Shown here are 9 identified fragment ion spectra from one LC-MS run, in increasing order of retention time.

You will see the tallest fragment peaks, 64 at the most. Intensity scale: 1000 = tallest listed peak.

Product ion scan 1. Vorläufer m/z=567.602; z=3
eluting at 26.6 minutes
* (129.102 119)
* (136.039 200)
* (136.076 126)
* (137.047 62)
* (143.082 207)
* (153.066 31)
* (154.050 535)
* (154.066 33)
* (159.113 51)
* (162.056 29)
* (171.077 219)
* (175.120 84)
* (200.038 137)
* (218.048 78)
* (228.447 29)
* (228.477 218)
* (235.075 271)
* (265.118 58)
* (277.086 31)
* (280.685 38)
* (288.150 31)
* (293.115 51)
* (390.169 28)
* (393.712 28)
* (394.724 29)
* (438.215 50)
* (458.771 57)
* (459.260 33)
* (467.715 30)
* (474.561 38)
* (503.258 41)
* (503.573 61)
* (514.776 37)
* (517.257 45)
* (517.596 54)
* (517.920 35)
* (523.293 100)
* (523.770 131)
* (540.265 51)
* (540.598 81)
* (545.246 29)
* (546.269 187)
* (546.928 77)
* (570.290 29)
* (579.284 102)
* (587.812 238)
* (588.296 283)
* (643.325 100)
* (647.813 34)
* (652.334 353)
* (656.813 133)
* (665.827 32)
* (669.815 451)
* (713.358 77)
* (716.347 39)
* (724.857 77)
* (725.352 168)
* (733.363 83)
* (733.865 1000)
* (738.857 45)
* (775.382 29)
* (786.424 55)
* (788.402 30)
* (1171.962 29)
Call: SM(+15.99)YEEEINETRRK
Match confidence: near certain
Formula: C69H113N21O27S
Measured neutral mass: 1699.784 Da
Fragment assignments:
mz,ion
129.102,y(1)-H2O
136.076,imm. Y
171.077,b(2)-CH4SO
235.075,b(2)
280.685,y(4)(2+)
393.712,y(6)-NH3(2+)
458.771,y(7)(2+)
514.776,y(8)-NH3(2+)
523.293,y(8)(2+)
546.269,precursor-CH4SO(3+)
587.812,y(9)(2+)
643.325,y(10)-H2O(2+)
652.334,y(10)(2+)
724.857,y(11)-H2O(2+)
725.352,y(11)-NH3(2+)
733.865,y(11)(2+)
786.424,y(6)-NH3

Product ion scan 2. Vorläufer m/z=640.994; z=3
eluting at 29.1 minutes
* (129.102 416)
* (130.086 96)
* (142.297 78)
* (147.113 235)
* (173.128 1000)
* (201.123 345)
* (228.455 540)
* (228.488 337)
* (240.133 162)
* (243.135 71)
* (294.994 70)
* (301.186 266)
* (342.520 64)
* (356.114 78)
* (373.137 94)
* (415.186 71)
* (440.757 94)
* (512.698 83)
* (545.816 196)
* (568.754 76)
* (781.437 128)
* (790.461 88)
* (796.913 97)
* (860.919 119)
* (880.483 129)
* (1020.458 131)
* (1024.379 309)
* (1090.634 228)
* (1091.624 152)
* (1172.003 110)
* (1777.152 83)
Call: SLEEDQEPIVSHQKPGK
Match confidence: very likely
Formula: C82H133N23O30
Measured neutral mass: 1919.960 Da
Fragment assignments:
mz,ion
129.102,y(1)-H2O
130.086,y(1)-NH3
147.113,y(1)
173.128,a(2)
201.123,b(2)
243.135,internal-LE
301.186,y(3)
373.137,internal-EDQ
440.757,y(8)(2+)
545.816,y(10)(2+)
781.437,y(7)
860.919,y(15)(2+)
880.483,y(8)
1090.634,y(10)

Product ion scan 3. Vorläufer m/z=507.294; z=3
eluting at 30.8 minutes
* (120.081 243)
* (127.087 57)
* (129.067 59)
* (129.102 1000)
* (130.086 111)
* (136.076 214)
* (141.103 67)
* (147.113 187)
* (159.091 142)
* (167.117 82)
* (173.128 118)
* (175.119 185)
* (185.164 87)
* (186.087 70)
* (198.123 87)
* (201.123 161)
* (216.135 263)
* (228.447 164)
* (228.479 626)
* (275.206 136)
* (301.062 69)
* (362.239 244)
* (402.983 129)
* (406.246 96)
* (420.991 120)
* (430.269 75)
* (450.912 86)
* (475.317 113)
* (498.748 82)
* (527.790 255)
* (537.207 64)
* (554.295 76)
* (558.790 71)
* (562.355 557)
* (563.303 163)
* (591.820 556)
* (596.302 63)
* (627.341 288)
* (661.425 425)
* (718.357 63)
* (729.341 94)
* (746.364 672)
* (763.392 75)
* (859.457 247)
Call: KSITNSDIVSISKK
Match confidence: near certain
Formula: C65H118N18O23
Measured neutral mass: 1518.860 Da
Fragment assignments:
mz,ion
129.102,y(1)-H2O
130.086,y(1)-NH3
147.113,y(1)
198.123,b(2)-H2O
216.135,b(2)
275.206,y(2)
362.239,y(3)
430.269,b(4)
475.317,y(4)
562.355,y(5)
661.425,y(6)
729.341,b(7)-NH3
746.364,b(7)
859.457,b(8)

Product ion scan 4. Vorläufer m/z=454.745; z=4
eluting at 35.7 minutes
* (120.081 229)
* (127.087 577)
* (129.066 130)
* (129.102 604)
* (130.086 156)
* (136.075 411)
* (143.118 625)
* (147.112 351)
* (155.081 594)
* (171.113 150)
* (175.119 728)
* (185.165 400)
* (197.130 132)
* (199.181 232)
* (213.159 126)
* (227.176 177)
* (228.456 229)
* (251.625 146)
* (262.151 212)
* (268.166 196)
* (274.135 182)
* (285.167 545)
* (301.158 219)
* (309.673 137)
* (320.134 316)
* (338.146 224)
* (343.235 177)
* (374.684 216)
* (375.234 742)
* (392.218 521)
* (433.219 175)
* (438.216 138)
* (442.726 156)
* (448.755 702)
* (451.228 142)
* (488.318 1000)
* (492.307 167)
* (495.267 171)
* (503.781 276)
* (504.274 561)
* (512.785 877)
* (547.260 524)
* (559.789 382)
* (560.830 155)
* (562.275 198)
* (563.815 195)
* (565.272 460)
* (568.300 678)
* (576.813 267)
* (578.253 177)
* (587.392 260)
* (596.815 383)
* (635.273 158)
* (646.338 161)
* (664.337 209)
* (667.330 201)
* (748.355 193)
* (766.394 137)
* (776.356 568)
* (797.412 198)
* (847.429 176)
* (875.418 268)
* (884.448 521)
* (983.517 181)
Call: EAHLNVQQIVDRHTR
Match confidence: near certain
Formula: C76H126N28O24
Measured neutral mass: 1814.951 Da
Fragment assignments:
mz,ion
175.119,y(1)
274.135,b(5)-H2O(2+)
285.167,y(4)(2+)
320.134,b(3)-H2O
338.146,b(3)
392.218,y(6)(2+)
433.219,b(4)-H2O
448.755,y(7)(2+)
451.228,b(4)
503.781,y(8)-H2O(2+)
504.274,y(8)-NH3(2+)
512.785,y(8)(2+)
547.260,b(5)-H2O
565.272,b(5)
568.300,y(9)-NH3(2+)
576.813,y(9)(2+)
664.337,b(6)
667.330,y(5)-NH3
766.394,y(6)-NH3
Probably mixed in: GPLLVSTESHPVK, 3+, precursor 455.26. Ions: y(1) 147.112, b(2) 155.081, b(3) 268.166, y(3) 343.235, y(7) 797.412, y(8) 884.448, y(9) 983.517

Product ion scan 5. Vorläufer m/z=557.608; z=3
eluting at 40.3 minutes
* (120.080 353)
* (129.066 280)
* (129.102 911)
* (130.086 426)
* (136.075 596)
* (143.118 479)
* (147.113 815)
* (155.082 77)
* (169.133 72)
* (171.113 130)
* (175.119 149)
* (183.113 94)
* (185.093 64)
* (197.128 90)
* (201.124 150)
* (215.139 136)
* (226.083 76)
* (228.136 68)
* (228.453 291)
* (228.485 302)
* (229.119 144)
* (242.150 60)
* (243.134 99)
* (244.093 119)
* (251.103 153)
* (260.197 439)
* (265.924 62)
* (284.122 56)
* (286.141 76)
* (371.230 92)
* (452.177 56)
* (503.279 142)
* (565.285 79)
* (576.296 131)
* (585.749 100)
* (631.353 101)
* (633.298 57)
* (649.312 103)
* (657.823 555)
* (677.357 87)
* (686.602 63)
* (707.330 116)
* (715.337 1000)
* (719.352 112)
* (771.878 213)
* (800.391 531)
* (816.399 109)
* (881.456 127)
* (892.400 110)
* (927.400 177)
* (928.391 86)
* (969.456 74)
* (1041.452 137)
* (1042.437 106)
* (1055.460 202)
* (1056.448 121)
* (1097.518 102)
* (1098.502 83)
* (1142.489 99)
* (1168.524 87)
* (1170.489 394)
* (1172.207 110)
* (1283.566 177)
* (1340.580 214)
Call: AGLDYNRSYQNEIK
Match confidence: near certain
Formula: C72H111N21O25
Measured neutral mass: 1669.802 Da
Fragment assignments:
mz,ion
129.066,b(2)
129.102,y(1)-H2O
130.086,y(1)-NH3
136.075,imm. Y
143.118,internal-GL-CO
147.113,y(1)
171.113,internal-GL
201.124,internal-LD-CO
215.139,internal-EI-CO
226.083,internal-NE-H2O
229.119,internal-LD
242.150,b(3)
243.134,internal-EI
244.093,internal-NE
251.103,internal-SY
260.197,y(2)
286.141,internal-GLD
371.230,y(3)-H2O
503.279,y(4)
576.296,y(9)(2+)
649.312,y(10)-NH3(2+)
657.823,y(10)(2+)
715.337,y(11)(2+)
771.878,y(12)(2+)
800.391,y(13)(2+)
1168.524,b(10)

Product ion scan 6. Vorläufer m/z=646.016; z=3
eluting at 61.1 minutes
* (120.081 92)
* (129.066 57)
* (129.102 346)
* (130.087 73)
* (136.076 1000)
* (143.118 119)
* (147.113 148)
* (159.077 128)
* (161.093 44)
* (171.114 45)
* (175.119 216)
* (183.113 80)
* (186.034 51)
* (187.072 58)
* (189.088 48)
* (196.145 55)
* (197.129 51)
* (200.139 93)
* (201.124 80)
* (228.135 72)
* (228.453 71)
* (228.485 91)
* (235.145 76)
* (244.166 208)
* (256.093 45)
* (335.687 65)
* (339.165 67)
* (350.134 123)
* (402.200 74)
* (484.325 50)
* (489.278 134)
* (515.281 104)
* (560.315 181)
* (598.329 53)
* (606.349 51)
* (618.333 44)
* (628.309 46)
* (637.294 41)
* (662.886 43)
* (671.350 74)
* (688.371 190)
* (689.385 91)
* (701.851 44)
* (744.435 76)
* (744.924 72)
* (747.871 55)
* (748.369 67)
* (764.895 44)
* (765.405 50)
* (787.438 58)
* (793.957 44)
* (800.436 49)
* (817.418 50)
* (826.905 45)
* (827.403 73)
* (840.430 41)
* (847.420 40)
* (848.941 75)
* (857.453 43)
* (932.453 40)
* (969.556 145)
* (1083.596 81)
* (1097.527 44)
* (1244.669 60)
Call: DAYVYLKNPPRDFLPK
Match confidence: near certain
Formula: C92H138N22O24
Measured neutral mass: 1935.026 Da
Fragment assignments:
mz,ion
120.081,imm. F
129.102,y(1)-H2O
130.087,y(1)-NH3
136.076,imm. Y
147.113,y(1)
159.077,a(2)
187.072,b(2)
244.166,y(2)
350.134,b(3)
606.349,y(10)(2+)
662.886,y(11)(2+)
793.957,y(13)(2+)
969.556,y(8)
1083.596,y(9)

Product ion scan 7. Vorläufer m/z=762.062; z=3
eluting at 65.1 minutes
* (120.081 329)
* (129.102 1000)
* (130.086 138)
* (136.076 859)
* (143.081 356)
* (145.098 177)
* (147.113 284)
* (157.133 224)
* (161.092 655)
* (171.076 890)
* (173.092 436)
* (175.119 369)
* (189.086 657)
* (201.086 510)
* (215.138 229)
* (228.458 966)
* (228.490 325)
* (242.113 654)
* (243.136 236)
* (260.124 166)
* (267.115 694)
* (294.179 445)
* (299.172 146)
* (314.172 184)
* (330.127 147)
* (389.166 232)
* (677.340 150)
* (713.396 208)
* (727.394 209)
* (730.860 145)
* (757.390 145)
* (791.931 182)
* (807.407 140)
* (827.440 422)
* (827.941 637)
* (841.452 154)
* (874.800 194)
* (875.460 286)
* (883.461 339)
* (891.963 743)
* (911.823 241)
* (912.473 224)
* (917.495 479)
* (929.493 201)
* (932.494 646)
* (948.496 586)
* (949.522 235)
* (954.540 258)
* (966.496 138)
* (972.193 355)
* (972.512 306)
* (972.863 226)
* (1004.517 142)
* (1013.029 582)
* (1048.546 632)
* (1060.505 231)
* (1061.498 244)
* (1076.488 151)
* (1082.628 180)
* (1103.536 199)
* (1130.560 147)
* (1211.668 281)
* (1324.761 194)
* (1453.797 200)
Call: STAELEAEELEKLQQYKFK
Match confidence: near certain
Formula: C102H162N24O35
Measured neutral mass: 2283.164 Da
Fragment assignments:
mz,ion
120.081,imm. F
129.102,y(1)-H2O
130.086,y(1)-NH3
136.076,imm. Y
145.098,internal-TA-CO
147.113,y(1)
161.092,a(2)
171.076,b(2)-H2O
173.092,internal-TA
189.086,b(2)
201.086,internal-AE
242.113,b(3)-H2O
260.124,b(3)
294.179,y(2)
314.172,internal-AEL
330.127,internal-EAE
389.166,b(4)
713.396,y(5)
727.394,y(11)(2+)
791.931,y(12)(2+)
827.440,y(13)(2+)
827.941,y(13)(2+) M+1
841.452,y(6)
883.461,y(14)-NH3(2+)
891.963,y(14)(2+)
948.496,y(15)(2+)
954.540,y(7)
1004.517,y(16)-NH3(2+)
1013.029,y(16)(2+)
1048.546,y(17)(2+)
1082.628,y(8)
1211.668,y(9)
1324.761,y(10)
1453.797,y(11)

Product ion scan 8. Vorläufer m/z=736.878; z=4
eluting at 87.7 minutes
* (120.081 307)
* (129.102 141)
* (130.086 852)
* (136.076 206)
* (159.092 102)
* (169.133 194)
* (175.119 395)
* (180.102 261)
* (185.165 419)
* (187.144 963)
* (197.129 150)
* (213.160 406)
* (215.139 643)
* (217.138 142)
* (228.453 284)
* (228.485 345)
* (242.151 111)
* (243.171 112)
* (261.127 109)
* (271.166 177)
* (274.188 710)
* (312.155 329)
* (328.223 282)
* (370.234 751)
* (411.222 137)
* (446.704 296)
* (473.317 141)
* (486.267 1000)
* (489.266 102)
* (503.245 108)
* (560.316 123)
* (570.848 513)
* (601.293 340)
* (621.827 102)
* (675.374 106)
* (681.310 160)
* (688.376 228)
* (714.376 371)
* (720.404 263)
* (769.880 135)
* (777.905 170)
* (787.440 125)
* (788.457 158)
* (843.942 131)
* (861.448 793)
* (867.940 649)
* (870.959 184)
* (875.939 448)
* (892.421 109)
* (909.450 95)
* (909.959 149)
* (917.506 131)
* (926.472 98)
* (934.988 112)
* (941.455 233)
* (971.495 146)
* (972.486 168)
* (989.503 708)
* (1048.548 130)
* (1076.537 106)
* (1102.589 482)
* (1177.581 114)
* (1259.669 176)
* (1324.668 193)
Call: (-17.03)-QREHFPNLAQWDSPDPLRPLEFLR
Match confidence: very likely
Formula: C135H198N38O37
Measured neutral mass: 2943.483 Da
Fragment assignments:
mz,ion
120.081,imm. F
159.092,imm. W
175.119,y(1)
446.704,b(7)(2+)
503.245,b(8)(2+)
570.848,y(9)(2+)
681.310,b(5)
720.404,y(12)(2+)
870.959,y(14)(2+)
926.472,y(15)-NH3(2+)
934.988,y(15)(2+)
1076.537,b(9)

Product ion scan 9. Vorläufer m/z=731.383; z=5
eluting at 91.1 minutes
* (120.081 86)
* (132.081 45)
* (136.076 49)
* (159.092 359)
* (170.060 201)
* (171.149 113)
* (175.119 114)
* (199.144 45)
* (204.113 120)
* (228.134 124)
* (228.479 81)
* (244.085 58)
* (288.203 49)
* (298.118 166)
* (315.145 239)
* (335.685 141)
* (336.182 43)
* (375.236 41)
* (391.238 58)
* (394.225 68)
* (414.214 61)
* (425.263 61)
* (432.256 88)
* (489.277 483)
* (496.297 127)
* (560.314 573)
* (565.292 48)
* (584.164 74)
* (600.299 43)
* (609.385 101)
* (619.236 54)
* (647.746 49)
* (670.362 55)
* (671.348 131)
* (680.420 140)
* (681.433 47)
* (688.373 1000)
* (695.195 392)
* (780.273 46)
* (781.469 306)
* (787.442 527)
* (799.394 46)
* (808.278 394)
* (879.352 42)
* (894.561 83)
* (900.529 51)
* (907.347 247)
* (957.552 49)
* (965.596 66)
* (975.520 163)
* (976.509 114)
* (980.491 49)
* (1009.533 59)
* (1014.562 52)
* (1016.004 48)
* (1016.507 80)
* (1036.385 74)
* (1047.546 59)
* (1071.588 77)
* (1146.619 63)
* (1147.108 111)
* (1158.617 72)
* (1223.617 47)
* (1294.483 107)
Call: WQVVDTPGILDHPLEDRNTIEMQAITALAHLR
Match confidence: very likely
Formula: C161H258N46O49S
Measured neutral mass: 3651.879 Da
Fragment assignments:
mz,ion
159.092,imm. W
175.119,y(1)
288.203,y(2)
298.118,b(2)-NH3
315.145,b(2)
391.238,y(7)(2+)
414.214,b(3)
425.263,y(3)
496.297,y(4)
609.385,y(5)
680.420,y(6)
781.469,y(7)
894.561,y(8)
965.596,y(9)
975.520,y(26)(3+)
1047.546,y(28)(3+)
1146.619,y(20)(2+)

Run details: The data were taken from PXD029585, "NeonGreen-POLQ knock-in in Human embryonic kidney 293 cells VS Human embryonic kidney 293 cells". Source organism: Homo sapiens. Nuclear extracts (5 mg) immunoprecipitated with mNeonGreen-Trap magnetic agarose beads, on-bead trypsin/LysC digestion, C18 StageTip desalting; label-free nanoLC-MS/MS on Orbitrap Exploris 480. enzyme=trypsin. For these measurements the instrument was Orbitrap Exploris 480 and fragmentation was done by HCD.